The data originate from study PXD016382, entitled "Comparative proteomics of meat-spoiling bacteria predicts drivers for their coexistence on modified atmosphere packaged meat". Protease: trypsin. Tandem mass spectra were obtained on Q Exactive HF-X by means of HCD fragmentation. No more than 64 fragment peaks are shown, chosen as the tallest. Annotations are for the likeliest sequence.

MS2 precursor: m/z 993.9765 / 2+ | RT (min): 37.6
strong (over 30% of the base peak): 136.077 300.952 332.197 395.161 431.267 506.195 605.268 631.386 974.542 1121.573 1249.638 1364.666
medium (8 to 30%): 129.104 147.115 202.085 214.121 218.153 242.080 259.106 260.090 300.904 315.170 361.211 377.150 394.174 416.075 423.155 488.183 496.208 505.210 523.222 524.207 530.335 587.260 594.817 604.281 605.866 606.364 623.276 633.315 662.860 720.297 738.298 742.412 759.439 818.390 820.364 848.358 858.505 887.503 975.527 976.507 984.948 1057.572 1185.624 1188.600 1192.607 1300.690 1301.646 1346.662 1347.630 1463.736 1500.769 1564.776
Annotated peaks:
431.267: y(4)
1364.666: y(13)
332.197: y(3)
1249.638: y(12)
974.542: y(9)
506.195: b(5)-H2O
605.268: b(6)-H2O
631.386: y(6)
1121.573: y(10)
395.161: a(4)
136.077: Y immonium
218.153: y(2)
530.335: y(5)
1463.736: y(14)
1564.776: y(15)
147.115: y(1)
524.207: b(5)
242.080: b(3)-H2O
315.170: y(3)-NH3
759.439: y(7)
129.104: y(1)-H2O
1192.607: y(11)
423.155: b(4)
738.298: b(7)
1347.630: y(13)-NH3
214.121: int(VN)
1057.572: y(10)-CH4SO
887.503: y(8)
720.297: b(7)-H2O
496.208: a(5)
623.276: b(6)
260.090: b(3)
848.358: b(9)-H2O
1346.662: y(13)-H2O
742.412: y(7)-NH3
984.948: precursor-H2O++
Top hit: N(deam)SGYTVDGAM(ox)SQQTVVNAK
Posterior probability: 0.80
Not ruled out: NSGYTVDGAM(ox)SQQTVVNAK as its M+1 isotope - 0.15
Either deamidation, or the instrument picked a heavier isotope.